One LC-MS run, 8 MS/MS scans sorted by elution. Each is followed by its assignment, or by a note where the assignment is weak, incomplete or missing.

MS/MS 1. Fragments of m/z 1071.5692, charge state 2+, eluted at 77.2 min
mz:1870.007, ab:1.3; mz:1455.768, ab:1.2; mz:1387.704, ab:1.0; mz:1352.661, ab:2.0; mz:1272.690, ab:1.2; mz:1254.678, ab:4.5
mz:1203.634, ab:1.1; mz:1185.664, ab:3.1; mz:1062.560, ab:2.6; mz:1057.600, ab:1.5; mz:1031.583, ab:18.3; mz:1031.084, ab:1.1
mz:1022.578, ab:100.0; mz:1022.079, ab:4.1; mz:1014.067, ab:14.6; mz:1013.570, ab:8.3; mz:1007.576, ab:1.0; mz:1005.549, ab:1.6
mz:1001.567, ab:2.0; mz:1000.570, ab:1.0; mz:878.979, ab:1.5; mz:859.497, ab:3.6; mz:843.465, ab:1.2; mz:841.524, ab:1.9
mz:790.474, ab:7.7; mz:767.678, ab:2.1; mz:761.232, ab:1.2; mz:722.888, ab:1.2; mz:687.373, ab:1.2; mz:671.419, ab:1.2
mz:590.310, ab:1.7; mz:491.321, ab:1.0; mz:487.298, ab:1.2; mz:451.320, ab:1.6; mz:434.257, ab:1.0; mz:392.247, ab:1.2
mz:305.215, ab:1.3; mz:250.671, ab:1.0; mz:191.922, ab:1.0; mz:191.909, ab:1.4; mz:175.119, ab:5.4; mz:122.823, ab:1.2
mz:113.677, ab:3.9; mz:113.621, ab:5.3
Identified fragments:
precursor-H3PO4++ 1022.578
b4+ 790.474
y1+ 175.119
y12-H3PO4+ 1254.678
b5-H3PO4+ 859.497
y11+ 1185.664
precursor-H2O++ 1062.560
y12+ 1352.661
y8+ 841.524
y10+ 1057.600
b14-H3PO4++ 878.979
tag ion 305.215
b13-H3PO4++ 843.465
b11-H3PO4++ 722.888
b10-H3PO4++ 687.373
y6+ 671.419
y4+ 487.298
b8-H3PO4+ 1203.634
Assignment: (tmtpro)-LRTDS(ph)QSEAVAIQAIR
ID confidence: very high

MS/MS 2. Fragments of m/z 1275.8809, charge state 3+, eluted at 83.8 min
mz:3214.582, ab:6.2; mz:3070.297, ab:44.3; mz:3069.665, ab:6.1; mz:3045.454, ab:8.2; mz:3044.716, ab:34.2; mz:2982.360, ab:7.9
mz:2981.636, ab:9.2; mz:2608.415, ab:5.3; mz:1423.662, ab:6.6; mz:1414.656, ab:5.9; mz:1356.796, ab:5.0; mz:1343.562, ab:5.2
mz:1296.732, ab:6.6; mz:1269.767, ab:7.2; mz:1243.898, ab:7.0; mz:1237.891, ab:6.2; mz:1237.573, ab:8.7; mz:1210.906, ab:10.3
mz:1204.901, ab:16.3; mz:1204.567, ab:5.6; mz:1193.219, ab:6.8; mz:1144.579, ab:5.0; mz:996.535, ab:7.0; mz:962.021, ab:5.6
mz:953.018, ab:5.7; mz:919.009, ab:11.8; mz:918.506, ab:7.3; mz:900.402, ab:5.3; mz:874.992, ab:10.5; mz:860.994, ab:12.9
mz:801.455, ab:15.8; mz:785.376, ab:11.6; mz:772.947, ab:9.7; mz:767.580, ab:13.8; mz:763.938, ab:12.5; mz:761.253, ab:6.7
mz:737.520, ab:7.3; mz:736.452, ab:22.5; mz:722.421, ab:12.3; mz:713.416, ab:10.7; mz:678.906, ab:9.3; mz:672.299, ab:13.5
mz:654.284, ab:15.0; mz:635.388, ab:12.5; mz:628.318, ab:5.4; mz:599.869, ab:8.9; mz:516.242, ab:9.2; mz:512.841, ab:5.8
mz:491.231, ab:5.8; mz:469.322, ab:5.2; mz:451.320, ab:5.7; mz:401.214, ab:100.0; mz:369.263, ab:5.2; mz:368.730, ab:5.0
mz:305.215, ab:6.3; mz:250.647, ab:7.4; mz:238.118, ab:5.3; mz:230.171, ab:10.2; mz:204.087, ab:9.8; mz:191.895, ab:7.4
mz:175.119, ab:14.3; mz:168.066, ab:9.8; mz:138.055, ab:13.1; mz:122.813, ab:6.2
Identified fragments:
y3+ 401.214
b11++ 801.455
y1+ 175.119
y6-H3PO4+ 672.299
b10-H2O++ 763.938
b7++ 635.388
b9++ 722.421
b13++ isotope 919.009
y7-H3PO4+ 785.376
b9-H2O++ 713.416
b12++ 874.992
b10++ 772.947
b8++ 678.906
y4+ 516.242
b6++ 599.869
b24-H3PO4+ 3045.454
b1+ 737.520
b13++ 918.506
b7+ 1269.767
b15-H2O++ 996.535
tag ion 305.215
b4++ 512.841
b14-H2O++ 953.018
b14++ 962.021
y8-H3PO4+ 900.402
b3++ 469.322
b1++ 369.263
b8+ 1356.796
b17++ 1144.579
Assignment: (tmtpro)-K(tmtpro)LSSSSASSTGFSSSYDDS(ph)EEDISS(ph)DPER
ID confidence: very low
Competing matches: (tmtpro)-K(tmtpro)LSSSSASSTGFSSSYDDS(ph)EEDIS(ph)SDPER (very low); (tmtpro)-K(tmtpro)LSSSSASSTGFSSS(ph)YDDSEEDISS(ph)DPER (very low); (tmtpro)-K(tmtpro)LSSSSASSTGFSS(ph)SYDDSEEDISS(ph)DPER (very low)
Same sequence; the site is what is uncertain.

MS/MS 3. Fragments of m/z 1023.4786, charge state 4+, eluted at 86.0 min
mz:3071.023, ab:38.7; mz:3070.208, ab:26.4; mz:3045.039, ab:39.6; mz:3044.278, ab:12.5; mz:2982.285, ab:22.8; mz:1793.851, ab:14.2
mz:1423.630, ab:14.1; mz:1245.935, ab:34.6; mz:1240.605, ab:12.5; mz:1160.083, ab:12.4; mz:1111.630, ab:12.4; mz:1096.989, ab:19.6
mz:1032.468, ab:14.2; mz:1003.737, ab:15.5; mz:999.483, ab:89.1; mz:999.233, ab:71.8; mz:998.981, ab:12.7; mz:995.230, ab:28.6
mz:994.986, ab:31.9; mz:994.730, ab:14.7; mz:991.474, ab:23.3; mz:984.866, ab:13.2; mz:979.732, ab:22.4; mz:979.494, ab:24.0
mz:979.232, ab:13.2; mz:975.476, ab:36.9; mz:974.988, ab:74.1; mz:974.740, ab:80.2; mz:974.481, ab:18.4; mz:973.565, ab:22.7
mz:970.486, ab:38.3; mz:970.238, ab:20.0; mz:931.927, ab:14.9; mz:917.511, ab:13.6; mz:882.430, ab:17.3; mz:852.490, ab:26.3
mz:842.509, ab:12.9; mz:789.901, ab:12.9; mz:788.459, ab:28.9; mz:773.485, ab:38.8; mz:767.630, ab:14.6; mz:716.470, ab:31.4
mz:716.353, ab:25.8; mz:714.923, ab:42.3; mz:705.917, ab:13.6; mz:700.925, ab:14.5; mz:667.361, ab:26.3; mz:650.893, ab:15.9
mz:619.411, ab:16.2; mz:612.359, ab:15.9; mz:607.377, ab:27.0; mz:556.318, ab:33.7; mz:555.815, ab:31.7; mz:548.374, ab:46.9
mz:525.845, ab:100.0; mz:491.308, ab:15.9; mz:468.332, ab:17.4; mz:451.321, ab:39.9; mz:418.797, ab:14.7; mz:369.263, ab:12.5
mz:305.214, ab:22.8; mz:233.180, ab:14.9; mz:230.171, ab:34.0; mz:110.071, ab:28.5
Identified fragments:
b4++ 525.845
b7++ 714.923
y1+ 451.321
y5+ 773.485
y4+ 716.470
b8++ 788.459
b5++ 607.377
y10-H3PO4++ 667.361
b9++ 852.490
y10++ 716.353
tag ion 305.214
b3++ 468.332
y14-H3PO4++ 882.430
y3+ 619.411
b6++ 650.893
b2++ 418.797
b7-H2O++ 705.917
y6-H3PO4+ 842.509
precursor-H3PO4++++ 998.981
b1++ 369.263
Assignment: (tmtpro)-K(tmtpro)VVDYSQFQES(ph)DDADEDYGRDS(ph)GPPAK(tmtpro)
ID confidence: very high

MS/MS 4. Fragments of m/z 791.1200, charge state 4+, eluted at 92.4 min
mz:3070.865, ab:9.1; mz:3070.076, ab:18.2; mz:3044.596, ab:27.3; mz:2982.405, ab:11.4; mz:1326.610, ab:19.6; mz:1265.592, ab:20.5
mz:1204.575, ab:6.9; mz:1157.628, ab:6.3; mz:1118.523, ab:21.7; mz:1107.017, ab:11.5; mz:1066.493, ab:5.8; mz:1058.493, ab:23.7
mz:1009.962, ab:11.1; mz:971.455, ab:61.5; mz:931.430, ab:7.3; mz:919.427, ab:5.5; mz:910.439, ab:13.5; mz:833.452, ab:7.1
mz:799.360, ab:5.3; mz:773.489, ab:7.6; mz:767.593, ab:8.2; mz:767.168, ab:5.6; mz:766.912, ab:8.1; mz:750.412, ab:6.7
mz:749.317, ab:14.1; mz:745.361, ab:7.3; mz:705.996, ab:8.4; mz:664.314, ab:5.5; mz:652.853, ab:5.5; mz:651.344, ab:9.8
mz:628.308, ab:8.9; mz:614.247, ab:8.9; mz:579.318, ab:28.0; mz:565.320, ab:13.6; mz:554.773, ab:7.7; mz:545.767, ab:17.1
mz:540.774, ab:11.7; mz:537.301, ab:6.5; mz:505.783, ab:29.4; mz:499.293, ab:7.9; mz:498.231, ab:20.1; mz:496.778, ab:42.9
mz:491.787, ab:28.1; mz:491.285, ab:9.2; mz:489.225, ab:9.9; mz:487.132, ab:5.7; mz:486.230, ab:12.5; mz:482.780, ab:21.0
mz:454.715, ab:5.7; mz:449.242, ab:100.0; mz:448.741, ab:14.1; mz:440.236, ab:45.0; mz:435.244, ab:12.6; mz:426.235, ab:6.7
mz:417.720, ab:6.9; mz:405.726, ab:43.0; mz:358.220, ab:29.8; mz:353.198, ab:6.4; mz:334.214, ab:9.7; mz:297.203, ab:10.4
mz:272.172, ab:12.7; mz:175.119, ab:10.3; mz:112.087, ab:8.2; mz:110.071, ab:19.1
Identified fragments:
y17++ 1058.493
y10+ 1326.610
imm. H 110.071
b3+ 749.317
y18++ 1107.017
y16++ 1009.962
y1+ 175.119
b3-H3PO4+ 651.344
y17+++ 705.996
imm. R-NH3 112.087
b5-H2O+ 931.430
b4-H3PO4+ 750.412
b2-H3PO4+ 537.301
y8+ 1066.493
y7+ 919.427
Assignment: (tmtpro)-S(ph)YNVTPPPIEESHPYFHEIYSDR
ID confidence: high

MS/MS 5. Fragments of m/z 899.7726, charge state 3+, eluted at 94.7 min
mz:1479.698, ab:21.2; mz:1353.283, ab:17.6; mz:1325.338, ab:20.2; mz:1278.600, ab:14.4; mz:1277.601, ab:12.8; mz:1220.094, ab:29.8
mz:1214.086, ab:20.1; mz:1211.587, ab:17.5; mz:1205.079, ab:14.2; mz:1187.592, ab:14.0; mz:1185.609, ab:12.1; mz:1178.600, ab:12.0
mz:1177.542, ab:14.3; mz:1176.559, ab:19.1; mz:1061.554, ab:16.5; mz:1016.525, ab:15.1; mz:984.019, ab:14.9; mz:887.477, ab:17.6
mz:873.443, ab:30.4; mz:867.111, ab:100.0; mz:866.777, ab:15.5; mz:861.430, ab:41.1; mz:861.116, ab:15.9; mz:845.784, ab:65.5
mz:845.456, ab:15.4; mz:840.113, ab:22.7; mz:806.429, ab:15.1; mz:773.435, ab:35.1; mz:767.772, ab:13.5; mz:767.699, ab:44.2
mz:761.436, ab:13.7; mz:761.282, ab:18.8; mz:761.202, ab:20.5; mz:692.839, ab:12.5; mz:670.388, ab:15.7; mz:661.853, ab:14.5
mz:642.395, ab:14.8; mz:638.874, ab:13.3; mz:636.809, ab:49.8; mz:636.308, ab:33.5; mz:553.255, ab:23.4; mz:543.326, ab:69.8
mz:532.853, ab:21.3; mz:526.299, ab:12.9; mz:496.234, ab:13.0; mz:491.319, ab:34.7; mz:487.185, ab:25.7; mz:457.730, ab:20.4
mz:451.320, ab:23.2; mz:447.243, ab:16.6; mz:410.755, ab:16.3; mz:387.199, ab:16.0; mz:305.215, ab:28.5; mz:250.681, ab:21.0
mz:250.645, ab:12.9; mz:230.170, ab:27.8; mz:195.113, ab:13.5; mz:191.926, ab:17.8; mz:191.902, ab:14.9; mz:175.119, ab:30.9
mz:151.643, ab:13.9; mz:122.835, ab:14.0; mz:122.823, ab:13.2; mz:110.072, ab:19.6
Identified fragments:
precursor-H3PO4+++ 867.111
y5+ 543.326
y7+ 773.435
y1+ 175.119
tag ion 305.215
b6++ 553.255
y13+ 1479.698
y10+ 1176.559
y8+ 887.477
b5-H3PO4++ 447.243
y9+ 1016.525
y6+ 642.395
b9-H3PO4++ 661.853
y11+ isotope 1278.600
b5++ 496.234
y5-NH3+ 526.299
y11+ 1277.601
Assignment: (tmtpro)-T(ph)RSFDNLTTTC(cam)ENMVPLASR
ID confidence: low
Competing matches: (tmtpro)-TRS(ph)FDNLTTTC(cam)ENMVPLASR (very low)
Same sequence; the site is what is uncertain.

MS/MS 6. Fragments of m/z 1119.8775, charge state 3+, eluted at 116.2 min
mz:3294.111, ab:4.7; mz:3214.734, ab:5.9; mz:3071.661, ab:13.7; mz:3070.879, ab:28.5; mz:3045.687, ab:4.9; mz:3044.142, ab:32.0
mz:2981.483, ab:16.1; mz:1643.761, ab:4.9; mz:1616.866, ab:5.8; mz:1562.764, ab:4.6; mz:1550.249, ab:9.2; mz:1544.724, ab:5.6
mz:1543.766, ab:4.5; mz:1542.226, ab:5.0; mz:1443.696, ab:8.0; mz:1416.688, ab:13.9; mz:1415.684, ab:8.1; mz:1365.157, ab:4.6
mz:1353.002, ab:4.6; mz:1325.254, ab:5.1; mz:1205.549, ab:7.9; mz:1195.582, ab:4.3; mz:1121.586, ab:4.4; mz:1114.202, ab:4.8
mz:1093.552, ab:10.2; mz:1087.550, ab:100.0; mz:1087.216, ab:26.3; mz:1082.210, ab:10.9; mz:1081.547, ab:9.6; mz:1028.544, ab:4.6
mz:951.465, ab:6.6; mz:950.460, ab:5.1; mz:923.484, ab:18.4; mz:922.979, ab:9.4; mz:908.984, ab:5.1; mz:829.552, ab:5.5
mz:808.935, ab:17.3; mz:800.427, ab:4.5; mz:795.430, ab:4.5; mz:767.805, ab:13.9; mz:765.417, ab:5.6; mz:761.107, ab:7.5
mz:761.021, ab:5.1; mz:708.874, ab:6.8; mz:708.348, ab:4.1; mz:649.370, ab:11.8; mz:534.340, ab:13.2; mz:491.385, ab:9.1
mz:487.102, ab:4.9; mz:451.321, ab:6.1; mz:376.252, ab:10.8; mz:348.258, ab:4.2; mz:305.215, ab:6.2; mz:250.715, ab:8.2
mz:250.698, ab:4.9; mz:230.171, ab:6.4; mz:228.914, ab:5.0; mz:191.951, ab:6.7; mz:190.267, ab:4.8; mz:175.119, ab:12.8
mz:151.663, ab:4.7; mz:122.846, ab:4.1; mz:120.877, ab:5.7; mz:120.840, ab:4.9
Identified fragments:
precursor-H3PO4+++ 1087.216
b16++ isotope 923.484
b14++ 808.935
y13-H3PO4+ isotope 1416.688
y4+ 534.340
y1+ 175.119
y5+ 649.370
b1+ 376.252
b16++ 922.979
y13-H3PO4+ 1415.684
y11-H3PO4+ 1205.549
b12++ 708.874
tag ion 305.215
b14+ 1616.866
b13++ 765.417
y8+ 950.460
precursor-NH3+++ 1114.202
b14-NH3++ 800.427
b21-H2O++ 1195.582
a1+ 348.258
y13-H3PO4++ 708.348
Assignment: (tmtpro)-APSERPGTSAGTLSPMPLGES(ph)GEDDVFLR
ID confidence: high

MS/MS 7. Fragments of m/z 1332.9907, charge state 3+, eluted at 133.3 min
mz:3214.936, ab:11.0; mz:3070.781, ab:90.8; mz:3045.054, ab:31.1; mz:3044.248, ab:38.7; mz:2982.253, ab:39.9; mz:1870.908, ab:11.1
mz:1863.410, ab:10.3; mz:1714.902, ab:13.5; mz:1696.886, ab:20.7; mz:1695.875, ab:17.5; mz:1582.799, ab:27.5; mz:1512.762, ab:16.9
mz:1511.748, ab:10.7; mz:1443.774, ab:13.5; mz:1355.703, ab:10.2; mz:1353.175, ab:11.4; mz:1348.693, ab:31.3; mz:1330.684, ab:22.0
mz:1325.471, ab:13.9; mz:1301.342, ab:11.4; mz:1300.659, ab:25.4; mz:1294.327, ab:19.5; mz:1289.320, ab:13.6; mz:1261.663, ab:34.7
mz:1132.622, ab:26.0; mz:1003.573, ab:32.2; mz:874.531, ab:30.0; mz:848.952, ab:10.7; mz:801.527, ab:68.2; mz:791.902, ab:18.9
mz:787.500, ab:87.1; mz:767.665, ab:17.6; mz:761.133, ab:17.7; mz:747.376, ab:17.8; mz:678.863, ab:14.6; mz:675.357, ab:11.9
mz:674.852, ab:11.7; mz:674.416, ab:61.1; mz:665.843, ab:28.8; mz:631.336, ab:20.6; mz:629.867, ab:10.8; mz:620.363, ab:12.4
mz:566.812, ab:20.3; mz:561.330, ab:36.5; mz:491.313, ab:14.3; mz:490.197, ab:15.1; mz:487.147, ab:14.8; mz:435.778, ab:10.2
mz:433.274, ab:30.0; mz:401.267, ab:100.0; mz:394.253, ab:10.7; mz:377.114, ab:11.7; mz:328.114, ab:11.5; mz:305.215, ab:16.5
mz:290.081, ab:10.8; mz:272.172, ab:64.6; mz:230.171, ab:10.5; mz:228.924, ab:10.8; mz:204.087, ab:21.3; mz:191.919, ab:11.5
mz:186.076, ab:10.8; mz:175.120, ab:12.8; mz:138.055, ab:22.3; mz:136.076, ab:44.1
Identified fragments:
y4++ 401.267
b4+ 787.500
y4+ 801.527
y2+ 272.172
b3+ 674.416
imm. Y 136.076
b2+ 561.330
b8+ 1261.663
b6+ 1003.573
b9+ 1348.693
b1+ 433.274
b5+ 874.531
b11+ 1582.799
b7+ 1132.622
b9-H2O+ 1330.684
b12+ isotope 1696.886
b12+ 1695.875
b10+ isotope 1512.762
tag ion 305.215
internal LSC(cam)E 490.197
y14-H3PO4+ 1714.902
y1+ 175.120
internal SC(cam)E 377.114
internal C(cam)E 290.081
b10+ 1511.748
y9+ 1355.703
y5-H3PO4++ 435.778
Assignment: (tmtpro)-QQLLSEEESYALSC(cam)EIEAAADANTTS(ph)PK(tmtpro)PR
ID confidence: high

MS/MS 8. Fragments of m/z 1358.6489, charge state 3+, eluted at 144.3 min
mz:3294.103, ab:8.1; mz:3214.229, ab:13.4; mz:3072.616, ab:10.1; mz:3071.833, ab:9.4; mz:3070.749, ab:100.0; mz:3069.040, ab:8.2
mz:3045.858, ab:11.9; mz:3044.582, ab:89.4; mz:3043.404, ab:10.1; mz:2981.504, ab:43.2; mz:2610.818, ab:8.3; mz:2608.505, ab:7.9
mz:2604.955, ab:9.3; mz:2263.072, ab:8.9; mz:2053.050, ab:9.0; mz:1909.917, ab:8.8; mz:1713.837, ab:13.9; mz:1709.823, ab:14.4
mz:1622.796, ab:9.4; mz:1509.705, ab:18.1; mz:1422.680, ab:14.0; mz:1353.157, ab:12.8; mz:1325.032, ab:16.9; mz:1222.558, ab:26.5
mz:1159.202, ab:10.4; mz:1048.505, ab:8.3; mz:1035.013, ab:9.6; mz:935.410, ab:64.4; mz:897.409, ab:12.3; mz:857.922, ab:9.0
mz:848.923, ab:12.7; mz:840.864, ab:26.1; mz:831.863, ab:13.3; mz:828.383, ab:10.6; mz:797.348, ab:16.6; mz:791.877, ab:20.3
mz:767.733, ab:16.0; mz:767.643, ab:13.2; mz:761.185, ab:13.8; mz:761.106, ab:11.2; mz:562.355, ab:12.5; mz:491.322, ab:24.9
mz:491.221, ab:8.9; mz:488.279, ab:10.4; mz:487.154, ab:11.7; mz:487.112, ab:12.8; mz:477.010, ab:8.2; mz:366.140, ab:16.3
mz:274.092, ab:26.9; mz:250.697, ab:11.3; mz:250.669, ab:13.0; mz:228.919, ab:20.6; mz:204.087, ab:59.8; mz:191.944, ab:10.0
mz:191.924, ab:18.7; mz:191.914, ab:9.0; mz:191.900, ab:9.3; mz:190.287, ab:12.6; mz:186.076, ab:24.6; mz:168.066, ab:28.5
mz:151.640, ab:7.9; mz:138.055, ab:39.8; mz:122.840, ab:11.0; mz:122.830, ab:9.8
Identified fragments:
y7+ 935.410
y10+ 1222.558
b13-H2O++ 840.864
y13+ 1509.705
b12-H2O++ 797.348
y15+ 1709.823
y12+ 1422.680
b14-H3PO4+ 1713.837
b14-H2O++ 897.409
b4+ 828.383
b2-H3PO4+ 488.279
y14+ 1622.796
Assignment: (tmtpro)-NS(ph)LEGGHTESNTSLPSGIQASLSSISSLPFEEEER
ID confidence: high

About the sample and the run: organism=Mus musculus. The sample: material: whole brain; time: postnatal day 21; extract: phosphopeptide immunoaffinity enrichment. Digestion of the proteins employed trypsin. MS2 spectra: HCD, acquired on Orbitrap Fusion.